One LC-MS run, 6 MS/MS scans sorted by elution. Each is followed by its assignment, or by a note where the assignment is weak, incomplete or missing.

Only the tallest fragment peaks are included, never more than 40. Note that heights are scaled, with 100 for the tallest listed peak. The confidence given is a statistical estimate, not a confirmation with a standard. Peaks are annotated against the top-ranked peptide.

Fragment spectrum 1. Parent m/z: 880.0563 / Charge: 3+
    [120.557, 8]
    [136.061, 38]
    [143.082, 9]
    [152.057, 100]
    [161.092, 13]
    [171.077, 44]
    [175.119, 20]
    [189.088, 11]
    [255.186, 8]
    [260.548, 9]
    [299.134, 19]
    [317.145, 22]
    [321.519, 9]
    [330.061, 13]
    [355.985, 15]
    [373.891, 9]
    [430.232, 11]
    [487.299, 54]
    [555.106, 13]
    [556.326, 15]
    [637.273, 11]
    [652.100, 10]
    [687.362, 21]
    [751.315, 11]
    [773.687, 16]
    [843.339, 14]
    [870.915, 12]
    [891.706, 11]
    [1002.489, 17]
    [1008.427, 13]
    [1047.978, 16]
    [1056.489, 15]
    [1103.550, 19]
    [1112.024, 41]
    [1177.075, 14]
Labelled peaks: 175.119 -> y1+ +R | 487.299 -> y4+ +PSK | 189.088 -> b2+ +ST | 317.145 -> b3+ +Q | 430.232 -> b4+ +I | 556.326 -> y5-H3PO4+ | 637.273 -> y5-NH3+ | 687.362 -> y6-H3PO4+ | 1002.489 -> y9-H3PO4+ | 1103.550 -> y10-H3PO4+ | 171.077 -> b2-H2O+ | 299.134 -> b3-H2O+ | 161.092 -> a2+
Sequences that fit:
1. STQIENQHQGAQDTSDLMS[Phospho]PSKR (90%)
Modified residues: phosphorylation on S19

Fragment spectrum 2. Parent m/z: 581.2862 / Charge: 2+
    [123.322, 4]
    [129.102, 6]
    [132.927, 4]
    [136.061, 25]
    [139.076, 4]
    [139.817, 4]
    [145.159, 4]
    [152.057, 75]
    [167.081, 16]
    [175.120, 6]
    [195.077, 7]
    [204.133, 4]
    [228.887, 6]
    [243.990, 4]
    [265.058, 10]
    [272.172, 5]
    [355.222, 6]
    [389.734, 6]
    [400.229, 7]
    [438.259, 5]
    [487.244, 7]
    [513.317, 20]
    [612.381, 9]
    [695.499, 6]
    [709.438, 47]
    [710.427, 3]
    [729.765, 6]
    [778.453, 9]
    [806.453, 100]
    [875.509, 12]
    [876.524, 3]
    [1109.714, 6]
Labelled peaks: 175.120 -> y1+ +R | 272.172 -> y2+ +P | 400.229 -> y3+ +Q | 513.317 -> y4+ +L | 612.381 -> y5+ +V | 709.438 -> y6+ +P | 355.222 -> y6++ | 487.244 -> y8++ +PS[Phospho] | 778.453 -> y7-H3PO4+ | 389.734 -> y7-H3PO4++ | 875.509 -> y8-H3PO4+ | 438.259 -> y8-H3PO4++
Sequences that fit:
1. STPS[Phospho]PVLQPR (99%)
Modified residues: phosphorylation on S4

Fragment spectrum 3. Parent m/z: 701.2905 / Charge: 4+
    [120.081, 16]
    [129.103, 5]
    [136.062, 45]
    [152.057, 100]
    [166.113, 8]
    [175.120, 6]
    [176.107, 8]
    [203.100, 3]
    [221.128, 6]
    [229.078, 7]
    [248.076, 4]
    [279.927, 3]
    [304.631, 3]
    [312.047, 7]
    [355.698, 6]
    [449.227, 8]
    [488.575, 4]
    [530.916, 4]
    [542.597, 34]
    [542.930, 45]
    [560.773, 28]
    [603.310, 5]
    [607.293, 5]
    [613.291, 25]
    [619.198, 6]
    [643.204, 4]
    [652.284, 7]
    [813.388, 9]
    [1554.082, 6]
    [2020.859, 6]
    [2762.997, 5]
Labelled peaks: 175.120 -> y1+ +R | 166.113 -> y2++ +R | 560.773 -> y9++ | 813.388 -> y13++ | 542.597 -> y13+++ | 613.291 -> y15+++ +PD | 120.081 -> imm(F) | 542.930 -> y13+++ isotope
Sequences that fit:
1. FT[Phospho]GSFDDDPDPHRDPYGEEVDRR (30%)
2. FTGS[Phospho]FDDDPDPHRDPYGEEVDRR (25%)
3. something unlisted (45%)
The site of the modification is ambiguous.

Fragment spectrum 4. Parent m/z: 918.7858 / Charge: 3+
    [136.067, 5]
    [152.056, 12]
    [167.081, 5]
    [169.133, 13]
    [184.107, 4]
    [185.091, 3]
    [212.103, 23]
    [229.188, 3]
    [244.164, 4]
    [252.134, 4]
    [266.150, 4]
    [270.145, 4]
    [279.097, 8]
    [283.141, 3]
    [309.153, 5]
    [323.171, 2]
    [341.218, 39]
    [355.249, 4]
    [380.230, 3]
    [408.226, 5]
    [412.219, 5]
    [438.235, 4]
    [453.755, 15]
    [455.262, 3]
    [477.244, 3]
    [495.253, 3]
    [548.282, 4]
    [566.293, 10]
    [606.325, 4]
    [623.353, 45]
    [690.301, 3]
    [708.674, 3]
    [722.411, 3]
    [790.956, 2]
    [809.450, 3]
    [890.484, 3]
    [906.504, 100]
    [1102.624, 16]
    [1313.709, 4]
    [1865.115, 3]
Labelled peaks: 244.164 -> y2+ +PK | 341.218 -> y3+ +P | 455.262 -> y4+ +N | 623.353 -> y6+ +PA | 809.450 -> y8+ +SV | 906.504 -> y9+ +P | 453.755 -> y9++ | 1102.624 -> y11+ +PV | 1313.709 -> y13+ +PN | 279.097 -> b2+ +YD | 438.235 -> y4-NH3+ | 606.325 -> y6-NH3+ | 167.081 -> int. PS-H2O | 184.107 -> int. PN-CO | 185.091 -> int. PS | 212.103 -> int. PN | 252.134 -> int. PAT-H2O | 270.145 -> int. PAT | 283.141 -> int. PAN | 309.153 -> int. PNP | 408.226 -> int. PNPV | 412.219 -> int. PATAA | 477.244 -> int. PANPP | 566.293 -> int. PSVPAN
Sequences that fit:
1. YDIPATAATATS[Phospho]PTPNPVPSVPANPPK (45%)
2. YDIPATAATATSPT[Phospho]PNPVPSVPANPPK (25%)
3. YDIPATAATAT[Phospho]SPTPNPVPSVPANPPK (5%)
4. YDIPAT[Phospho]AATATSPTPNPVPSVPANPPK (5%)
5. something unlisted (20%)
The site of the modification is ambiguous.

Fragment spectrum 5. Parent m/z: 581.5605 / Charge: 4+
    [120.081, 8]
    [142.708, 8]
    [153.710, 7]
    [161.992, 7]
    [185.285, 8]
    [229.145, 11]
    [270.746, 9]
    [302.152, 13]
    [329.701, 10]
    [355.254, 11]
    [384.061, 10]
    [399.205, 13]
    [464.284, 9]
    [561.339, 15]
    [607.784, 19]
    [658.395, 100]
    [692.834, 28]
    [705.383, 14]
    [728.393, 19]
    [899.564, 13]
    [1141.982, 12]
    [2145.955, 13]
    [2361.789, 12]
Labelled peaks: 464.284 -> y4+ | 561.339 -> y5+ +P | 658.395 -> y6+ +P | 329.701 -> y6++ | 607.784 -> b10++ | 692.834 -> b12++ +IG | 302.152 -> int. PGF | 399.205 -> int. PPGF | 120.081 -> imm(F)
Sequences that fit:
1. KQDDS[Phospho]PPRPIIGPALPPGFIK (90%)
Modified residues: phosphorylation on S5

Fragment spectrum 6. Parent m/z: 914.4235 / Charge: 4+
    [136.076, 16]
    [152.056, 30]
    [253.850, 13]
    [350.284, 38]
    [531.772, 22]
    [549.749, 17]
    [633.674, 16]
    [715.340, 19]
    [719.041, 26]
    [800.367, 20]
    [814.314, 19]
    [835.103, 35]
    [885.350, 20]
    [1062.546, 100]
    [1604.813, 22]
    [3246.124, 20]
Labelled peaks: 715.340 -> y6+ | 1062.546 -> y9+ +PLH | 531.772 -> y9++ | 814.314 -> b8+ | 885.350 -> b9+ +A | 136.076 -> imm(Y)
Sequences that fit:
1. RSSSSS[Phospho]AAAST[Phospho]PPPGPPAPADPLGYLPLHGGYQYK (10%)
2. RSSSS[Phospho]SAAAST[Phospho]PPPGPPAPADPLGYLPLHGGYQYK (10%)
3. RSSS[Phospho]SSAAAST[Phospho]PPPGPPAPADPLGYLPLHGGYQYK (10%)
4. RSS[Phospho]SSSAAAST[Phospho]PPPGPPAPADPLGYLPLHGGYQYK (10%)
5. something unlisted (60%)
The site of the modification is ambiguous.

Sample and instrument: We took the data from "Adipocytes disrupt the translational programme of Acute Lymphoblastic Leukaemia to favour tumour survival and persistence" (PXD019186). The sample was sourced from Homo sapiens. Experimental condition: strain: Nalm-6; material: leukaemia cells isolated from co-culture; health: acute lymphoblastic leukaemia; medium: RPMI 1640 with 10% FBS; extract: phosphopeptides (TiO2 enrichment). Digestion of the proteins employed trypsin. Acquired on Q Exactive.